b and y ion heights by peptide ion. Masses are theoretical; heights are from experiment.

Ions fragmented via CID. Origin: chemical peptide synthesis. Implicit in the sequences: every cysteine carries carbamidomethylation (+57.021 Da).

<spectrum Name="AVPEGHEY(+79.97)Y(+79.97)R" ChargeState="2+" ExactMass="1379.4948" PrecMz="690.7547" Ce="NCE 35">
<peak_mz>1210.397 984.301 927.280 661.178 655.236 605.702 557.176 492.654</peak_mz>
<RelativeIntensity>3 3 1 2 2 100 5 2</RelativeIntensity>
<ann>"y8" "y6" "y5" "y3" "y9++" "y8++" "y7++" "y6++"</ann>
</spectrum>

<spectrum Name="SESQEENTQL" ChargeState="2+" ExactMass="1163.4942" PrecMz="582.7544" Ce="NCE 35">
<peak_mz>1033.407 948.427 905.348 861.395 804.301 733.336 690.258 604.294 561.215 475.251 432.173 361.208 304.114 260.160 217.082</peak_mz>
<RelativeIntensity>34 5 18 6 24 26 83 46 89 100 28 23 6 13 7</RelativeIntensity>
<ann>"b9" "y8" "b8" "y7" "b7" "y6" "b6" "y5" "b5" "y4" "b4" "y3" "b3" "y2" "b2"</ann>
</spectrum>

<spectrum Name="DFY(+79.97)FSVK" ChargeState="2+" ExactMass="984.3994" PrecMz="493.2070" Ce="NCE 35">
<peak_mz>839.301 740.233 723.311 653.201 506.132 480.282 435.694 333.213 263.103 246.181 147.113</peak_mz>
<RelativeIntensity>2 1 100 2 8 30 8 5 17 2 3</RelativeIntensity>
<ann>"b6" "b5" "y5" "b4" "b3" "y4" "y6++" "y3" "b2" "y2" "y1"</ann>
</spectrum>

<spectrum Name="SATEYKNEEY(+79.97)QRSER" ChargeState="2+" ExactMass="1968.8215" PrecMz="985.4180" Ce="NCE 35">
<peak_mz>1795.717 1666.674 1581.669 1579.642 1423.541 1418.606 1295.483 1290.511 1176.468 1052.453 1047.426 923.411 918.383 906.383 898.362 855.860 833.841 794.368 791.338 712.274 709.807 680.325 675.353 645.759 552.230 547.295 526.730 524.216 391.194 389.167 304.162</peak_mz>
<RelativeIntensity>26 2 2 11 7 12 3 53 20 23 36 43 97 100 10 7 2 11 84 4 17 9 13 8 10 2 1 4 13 8 3</RelativeIntensity>
<ann>"b14" "b13" "y11" "b12" "b11" "y10" "b10" "y9" "y8" "b9" "y7" "b8" "y6" "y13++" "b14++" "y12++" "b13++" "b7" "y11++" "b11++" "y10++" "b6" "y5" "y9++" "b5" "y4" "b9++" "y7++" "y3" "b4" "y2"</ann>
</spectrum>

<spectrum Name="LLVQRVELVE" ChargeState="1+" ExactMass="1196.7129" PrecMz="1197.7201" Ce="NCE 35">
<peak_mz>1084.636 1050.667 971.552 951.599 872.484 838.515 744.425 709.472 610.404 454.302</peak_mz>
<RelativeIntensity>2 100 4 40 3 64 5 8 17 2</RelativeIntensity>
<ann>"y9" "b9" "y8" "b8" "y7" "b7" "y6" "b6" "b5" "b4"</ann>
</spectrum>

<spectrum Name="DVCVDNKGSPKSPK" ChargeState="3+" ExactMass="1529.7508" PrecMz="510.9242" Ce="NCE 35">
<peak_mz>708.369 700.399 692.830 658.835 644.304 643.377 600.788 578.820 556.345 529.285 474.202 471.772 375.133 215.103</peak_mz>
<RelativeIntensity>2 2 1 100 2 6 1 17 2 12 1 5 5 5</RelativeIntensity>
<ann>"y13++" "y7" "b13++" "y12++" "b12++" "y6" "b11++" "y11++" "y5" "y10++" "b4" "y9++" "b3" "b2"</ann>
</spectrum>

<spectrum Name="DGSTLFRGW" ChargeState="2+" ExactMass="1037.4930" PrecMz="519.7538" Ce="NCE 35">
<peak_mz>923.473 866.452 834.410 779.420 777.389 678.372 621.288 565.288 474.219 462.240 433.730 418.220 417.709 390.214 389.198 361.135 262.119 260.088 205.097 173.056</peak_mz>
<RelativeIntensity>4 4 16 22 21 43 9 100 43 30 11 26 2 4 3 9 18 10 22 4</RelativeIntensity>
<ann>"y8" "y7" "b8" "y6" "b7" "y5" "b6" "y4" "b5" "y8++" "y7++" "y3" "b8++" "y6++" "b7++" "b4" "y2" "b3" "y1" "b2"</ann>
</spectrum>

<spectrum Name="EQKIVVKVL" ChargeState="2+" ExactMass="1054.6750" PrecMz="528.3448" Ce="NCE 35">
<peak_mz>926.640 924.588 825.519 798.581 697.424 670.486 598.356 557.402 499.287 463.823 462.797 458.334 413.263 399.794 386.203 359.265 349.216 335.747 299.682 279.205 258.108 231.170 229.670</peak_mz>
<RelativeIntensity>1 6 22 24 43 47 25 47 100 57 50 38 7 24 7 35 4 1 3 1 7 31 3</RelativeIntensity>
<ann>"y8" "b8" "b7" "y7" "b6" "y6" "b5" "y5" "b4" "y8++" "b8++" "y4" "b7++" "y7++" "b3" "y3" "b6++" "y6++" "b5++" "y5++" "b2" "y2" "y4++"</ann>
</spectrum>

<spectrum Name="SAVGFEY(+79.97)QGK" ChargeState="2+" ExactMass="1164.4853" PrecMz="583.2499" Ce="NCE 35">
<peak_mz>1019.387 1007.423 962.366 908.355 851.333 834.307 704.265 591.277 575.223 539.734 504.215 462.235 454.681 426.170 332.193 315.166 258.145 204.134</peak_mz>
<RelativeIntensity>2 6 3 77 18 3 21 1 12 3 100 8 3 2 1 5 10 1</RelativeIntensity>
<ann>"b9" "y8" "b8" "y7" "y6" "b7" "y5" "b6" "y4" "y9++" "y8++" "b5" "y7++" "y6++" "y3" "b4" "b3" "y2"</ann>
</spectrum>

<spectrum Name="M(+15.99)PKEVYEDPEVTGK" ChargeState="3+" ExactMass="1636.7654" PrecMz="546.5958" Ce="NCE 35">
<peak_mz>1008.434 893.407 874.415 764.365 746.337 745.373 717.826 697.346 667.303 633.298 630.346 617.768 601.301 553.247 533.293 519.243 504.721 502.233 447.207 437.711 404.250 382.686 373.190 315.676 305.182 245.095 204.134</peak_mz>
<RelativeIntensity>14 9 14 14 20 40 3 5 6 1 65 4 12 1 8 16 100 4 27 3 7 10 21 50 8 3 3</RelativeIntensity>
<ann>"b8" "b7" "y8" "b6" "b13++" "y7" "b12++" "y12++" "b11++" "y11++" "y6" "b10++" "b5" "b9++" "y5" "y9++" "b8++" "b4" "b7++" "y8++" "y4" "b6++" "b3" "y6++" "y3" "b2" "y2"</ann>
</spectrum>

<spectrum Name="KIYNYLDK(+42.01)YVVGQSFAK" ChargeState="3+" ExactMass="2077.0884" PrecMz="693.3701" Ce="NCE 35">
<peak_mz>1342.704 1243.636 1080.572 998.531 975.504 966.499 930.980 918.962 910.467 857.446 837.430 835.467 813.930 795.440 780.409 749.901 736.399 721.390 698.877 682.356 671.856 642.335 637.330 622.322 584.822 580.309 540.790 519.293 499.769 455.737 452.250 418.237 405.250 398.224 368.703 365.218 290.658 260.150 242.186 218.150</peak_mz>
<RelativeIntensity>5 9 7 6 5 42 20 19 31 27 4 22 25 9 8 25 87 75 4 5 100 7 97 40 4 23 6 5 3 1 14 7 2 1 6 18 1 8 3 2</RelativeIntensity>
<ann>"b10" "b9" "b8" "y9" "y16++" "b16++" "b15++" "y15++" "b7" "b14++" "y14++" "y8" "b13++" "b6" "y13++" "b12++" "y7" "b11++" "y12++" "b5" "b10++" "y11++" "y6" "b9++" "y10++" "y5" "b8++" "b4" "y9++" "b7++" "y4" "y8++" "b3" "b6++" "y7++" "y3" "y5++" "b4++" "b2" "y2"</ann>
</spectrum>

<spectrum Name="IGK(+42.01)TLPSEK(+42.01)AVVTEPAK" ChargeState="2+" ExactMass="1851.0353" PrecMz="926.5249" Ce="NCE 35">
<peak_mz>1705.937 1537.847 1511.832 1410.784 1408.805 1307.757 1297.700 1208.688 1200.647 1113.615 1109.620 984.572 869.983 868.477 841.472 814.467 743.430 705.896 649.354 644.361 555.350 545.293 442.266 341.218 315.203</peak_mz>
<RelativeIntensity>1 3 8 10 1 4 100 4 3 2 1 3 1 1 4 4 3 2 2 8 13 5 3 4 3</RelativeIntensity>
<ann>"b16" "b14" "y14" "y13" "b13" "b12" "y12" "b11" "y11" "y10" "b10" "y9" "y16++" "b8" "y15++" "y8" "y7" "y13++" "y12++" "y6" "b5" "y5" "b4" "b3" "y3"</ann>
</spectrum>

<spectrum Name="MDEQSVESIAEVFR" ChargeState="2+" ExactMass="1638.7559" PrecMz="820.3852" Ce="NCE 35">
<peak_mz>1508.723 1465.651 1393.696 1318.583 1264.653 1219.515 1136.595 1090.472 1049.563 1019.435 950.494 906.351 754.865 734.420 697.352 690.276 632.830 621.336 591.208 568.801 550.298 525.285 504.176 475.751 421.256 376.117 322.187 247.075</peak_mz>
<RelativeIntensity>3 10 1 16 12 15 34 15 29 21 100 8 7 25 12 30 8 75 14 1 44 1 12 3 27 19 25 1</RelativeIntensity>
<ann>"y13" "b13" "y12" "b12" "y11" "b11" "y10" "b10" "y9" "b9" "y8" "b8" "y13++" "y6" "y12++" "b6" "y11++" "y5" "b5" "y10++" "y4" "y9++" "b4" "y8++" "y3" "b3" "y2" "b2"</ann>
</spectrum>